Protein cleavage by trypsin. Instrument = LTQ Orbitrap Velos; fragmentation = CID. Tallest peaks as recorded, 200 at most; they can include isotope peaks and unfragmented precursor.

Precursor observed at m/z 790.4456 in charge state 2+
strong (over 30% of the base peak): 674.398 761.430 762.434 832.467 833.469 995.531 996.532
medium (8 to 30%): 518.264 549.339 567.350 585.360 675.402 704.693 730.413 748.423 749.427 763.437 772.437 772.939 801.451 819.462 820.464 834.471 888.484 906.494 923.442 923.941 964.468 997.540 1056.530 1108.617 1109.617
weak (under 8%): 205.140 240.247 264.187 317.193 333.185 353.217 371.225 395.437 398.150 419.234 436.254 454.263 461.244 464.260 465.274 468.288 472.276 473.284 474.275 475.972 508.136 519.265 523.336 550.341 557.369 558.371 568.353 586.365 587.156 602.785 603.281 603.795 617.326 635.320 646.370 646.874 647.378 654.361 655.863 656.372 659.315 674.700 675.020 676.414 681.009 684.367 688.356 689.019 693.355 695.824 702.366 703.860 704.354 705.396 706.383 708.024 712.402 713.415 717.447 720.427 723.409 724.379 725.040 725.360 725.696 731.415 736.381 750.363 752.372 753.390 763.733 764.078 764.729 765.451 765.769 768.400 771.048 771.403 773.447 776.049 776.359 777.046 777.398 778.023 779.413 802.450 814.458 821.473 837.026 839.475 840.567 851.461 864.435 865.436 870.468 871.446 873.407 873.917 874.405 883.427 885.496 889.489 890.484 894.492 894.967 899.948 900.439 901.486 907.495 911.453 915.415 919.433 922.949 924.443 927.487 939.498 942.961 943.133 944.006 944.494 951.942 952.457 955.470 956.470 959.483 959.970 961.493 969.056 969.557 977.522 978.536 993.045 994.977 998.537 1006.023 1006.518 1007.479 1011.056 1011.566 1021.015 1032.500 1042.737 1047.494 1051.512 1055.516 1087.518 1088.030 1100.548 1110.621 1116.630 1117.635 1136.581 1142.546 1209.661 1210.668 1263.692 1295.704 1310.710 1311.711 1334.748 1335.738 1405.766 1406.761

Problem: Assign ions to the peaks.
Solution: 317.193 is y3, 353.217 is b4-18, 371.225 is b4, 454.263 is b5-18, 464.260 is y4, 472.276 is b5, 473.284 is b5 13C, 557.369 is a6, 558.371 is a6 13C, 567.350 is b6-18, 568.353 is b6-18 13C, 585.360 is b6, 586.365 is b6 13C, 655.863 is y12^2, 674.398 is y6, 675.402 is y6 13C, 705.396 is y13^2, 720.427 is a7, 730.413 is b7-18, 731.415 is b7-18 13C, 748.423 is b7, 749.427 is b7 13C, 761.430 is y7, 762.434 is y7 13C, 763.437 is y7 13C2, 801.451 is b8-18, 802.450 is b8-18 13C, 814.458 is y8-18, 819.462 is b8, 820.464 is b8 13C, 821.473 is b8 13C2, 832.467 is y8, 833.469 is y8 13C, 834.471 is y8 13C2, 888.484 is b9-18, 889.489 is b9-18 13C, 906.494 is b9, 907.495 is b9 13C, 977.522 is y9-18, 995.531 is y9, 996.532 is y9 13C, 997.540 is y9 13C2, 998.537 is y9 13C3, 1108.617 is y10, 1109.617 is y10 13C, 1110.621 is y10 13C2, 1116.630 is b11, 1117.635 is b11 13C, 1209.661 is y11, 1210.668 is y11 13C, 1263.692 is b12, 1310.710 is y12, 1311.711 is y12 13C, 1405.766 is b14, 1406.761 is b14 13C

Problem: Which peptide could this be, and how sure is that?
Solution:
1. LGVTTLYASPLFAAR (99%)

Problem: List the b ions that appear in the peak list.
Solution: b4, b5, b6, b7, b8, b9, b11, b12 and b14.

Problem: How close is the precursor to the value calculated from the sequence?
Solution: theoretical_mz=790.4458; error=-0.2 ppm.

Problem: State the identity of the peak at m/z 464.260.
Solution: m/z 464.260 is due to y4, that is, the last 4 residues (FAAR), charge 1+.